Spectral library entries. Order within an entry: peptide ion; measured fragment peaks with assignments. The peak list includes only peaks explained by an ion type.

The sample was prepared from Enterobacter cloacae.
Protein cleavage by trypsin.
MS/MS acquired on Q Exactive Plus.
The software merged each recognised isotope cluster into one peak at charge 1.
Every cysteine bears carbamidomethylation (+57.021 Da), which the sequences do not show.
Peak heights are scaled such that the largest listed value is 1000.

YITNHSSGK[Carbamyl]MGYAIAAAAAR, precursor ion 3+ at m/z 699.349
175.120(158) = y1
249.160(228) = a2
277.156(99) = b2
388.232(179) = y4
459.269(388) = y5
530.306(1000) = y6
643.391(720) = y7
714.429(718) = y8
860.395(82) = b8
934.515(404) = y10
1014.472(178) = b9-NH3
1031.493(122) = b9
1065.556(130) = y11
1202.522(148) = b11-NH3
1219.562(246) = b11
1436.629(66) = b13-NH3
Match probability: 90%